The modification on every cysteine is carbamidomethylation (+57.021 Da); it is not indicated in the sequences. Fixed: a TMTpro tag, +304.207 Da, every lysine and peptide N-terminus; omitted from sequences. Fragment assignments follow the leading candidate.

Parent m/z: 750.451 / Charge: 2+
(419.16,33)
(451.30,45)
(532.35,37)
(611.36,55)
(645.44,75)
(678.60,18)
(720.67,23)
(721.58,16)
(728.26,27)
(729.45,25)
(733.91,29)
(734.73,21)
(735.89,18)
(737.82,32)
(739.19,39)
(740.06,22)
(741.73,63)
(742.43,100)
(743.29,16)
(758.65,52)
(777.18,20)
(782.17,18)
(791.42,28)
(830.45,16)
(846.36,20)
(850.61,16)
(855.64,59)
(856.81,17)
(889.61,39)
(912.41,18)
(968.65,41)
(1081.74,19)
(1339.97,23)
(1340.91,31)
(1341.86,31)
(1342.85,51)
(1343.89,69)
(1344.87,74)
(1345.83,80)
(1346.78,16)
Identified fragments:
m/z 451.30: y1
m/z 611.36: y2
m/z 742.43: y3
m/z 855.64: y4
m/z 968.65: y5
m/z 1081.74: y6
m/z 419.16: b1
m/z 532.35: b2
m/z 645.44: b3
m/z 758.65: b4
m/z 889.61: b5
m/z 741.73: prec-H2O++
m/z 743.29: y3 13C
m/z 856.81: y4 13C
Peptide call: NLLIMCK
ID confidence: confident
PTMs: only the fixed ones | Bonds covered: 6 of 6 | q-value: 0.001 | Neutral mass: 1498.887 Da | Stretches of unproven order: none

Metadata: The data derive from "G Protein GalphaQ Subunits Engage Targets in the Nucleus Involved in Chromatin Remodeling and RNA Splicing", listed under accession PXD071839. Species: Homo sapiens. Proteins were subjected to digestion with trypsin. Instrument: Orbitrap Fusion (fragmentation by CID). The fragment scans are low resolution (about ±0.5 m/z).